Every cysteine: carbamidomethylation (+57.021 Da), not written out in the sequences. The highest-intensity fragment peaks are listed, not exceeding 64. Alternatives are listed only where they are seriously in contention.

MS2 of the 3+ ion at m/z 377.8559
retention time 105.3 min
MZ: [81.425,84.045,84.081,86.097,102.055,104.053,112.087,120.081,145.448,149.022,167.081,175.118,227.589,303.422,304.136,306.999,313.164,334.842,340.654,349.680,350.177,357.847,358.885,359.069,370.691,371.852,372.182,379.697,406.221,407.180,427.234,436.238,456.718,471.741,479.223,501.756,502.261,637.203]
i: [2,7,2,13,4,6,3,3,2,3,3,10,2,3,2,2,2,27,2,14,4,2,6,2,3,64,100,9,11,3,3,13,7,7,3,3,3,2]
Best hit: ENKRNAEDR (prob. 0.50); else something else (prob. 0.50)
Neutral mass: 1130.546 Da
Interpreted peaks: 175.118 y1+; 501.756 y8++; 334.842 y8+++; 372.182 b3+; 479.223 b8++; 102.055 a1+; 371.852 precursor-H2O+++; 84.045 imm(E-H2O); 84.081 imm(K-NH3); 112.087 imm(R-NH3); 502.261 y8++ 13C

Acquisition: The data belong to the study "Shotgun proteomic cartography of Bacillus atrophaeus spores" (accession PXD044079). Species of origin: Bacillus atrophaeus ATCC 9372. Shotgun proteomics was used to catalogue the proteome of Bacillus atrophaeus spores, a biological indicator used to test decontamination procedures. Four spore protein samples were analysed. Recorded for this sample: strain: ATCC 9372; material: spores; extract: SDS-PAGE single band, trypsin digest. The peptides come from proteins digested with trypsin. The experiment used Q Exactive HF as its mass spectrometer.